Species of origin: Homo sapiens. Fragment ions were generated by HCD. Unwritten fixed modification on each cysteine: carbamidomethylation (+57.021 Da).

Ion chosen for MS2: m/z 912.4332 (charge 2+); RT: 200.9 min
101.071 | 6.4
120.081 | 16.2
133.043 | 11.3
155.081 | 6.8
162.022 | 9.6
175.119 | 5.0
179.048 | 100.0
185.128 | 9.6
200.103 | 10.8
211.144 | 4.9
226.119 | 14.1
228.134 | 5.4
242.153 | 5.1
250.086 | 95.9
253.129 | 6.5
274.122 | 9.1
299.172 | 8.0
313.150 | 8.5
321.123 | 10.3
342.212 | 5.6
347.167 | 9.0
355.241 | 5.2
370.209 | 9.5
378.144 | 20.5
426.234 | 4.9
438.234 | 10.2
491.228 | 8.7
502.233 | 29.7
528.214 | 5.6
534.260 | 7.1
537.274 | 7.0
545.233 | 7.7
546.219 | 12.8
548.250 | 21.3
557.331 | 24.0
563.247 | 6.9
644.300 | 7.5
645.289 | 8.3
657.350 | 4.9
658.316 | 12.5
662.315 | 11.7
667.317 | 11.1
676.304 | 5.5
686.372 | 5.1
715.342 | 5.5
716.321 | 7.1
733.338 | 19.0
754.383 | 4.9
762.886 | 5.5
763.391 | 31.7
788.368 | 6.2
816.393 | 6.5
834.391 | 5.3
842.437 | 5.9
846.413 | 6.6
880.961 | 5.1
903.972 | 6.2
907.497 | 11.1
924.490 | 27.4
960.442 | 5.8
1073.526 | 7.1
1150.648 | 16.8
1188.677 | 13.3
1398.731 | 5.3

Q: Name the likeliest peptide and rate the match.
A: QAFTDVATGSLGQGLGAAC (confidence 99%)

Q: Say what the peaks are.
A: 101.071 [a1]; 120.081 [immonium F]; 133.043 [immonium C(cam)]; 179.048 [y1]; 200.103 [b2]; 228.134 [int GLG]; 250.086 [y2]; 299.172 [int LGQ]; 321.123 [y3]; 347.167 [b3]; 378.144 [y4]; 491.228 [y5]; 545.233 [b5-H2O]; 546.219 [b5-NH3]; 548.250 [y6]; 563.247 [b5]; 644.300 [b6-H2O]; 645.289 [b6-NH3]; 662.315 [b6]; 676.304 [y7]; 715.342 [b7-H2O]; 716.321 [b7-NH3]; 816.393 [b8-H2O]; 834.391 [b8]; 846.413 [y9]; 960.442 [b10-H2O]; 1073.526 [b11-H2O]

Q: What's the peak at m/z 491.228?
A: Ion: y5. m/z: 491.228. Corresponds to the last 5 residues (LGAAC), charge 1+.

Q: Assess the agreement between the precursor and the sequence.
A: Compared with the calculated m/z (912.4333), the error amounts to -0.1 ppm.

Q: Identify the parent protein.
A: Transketolase (TKT, P29401), residues 115 to 133.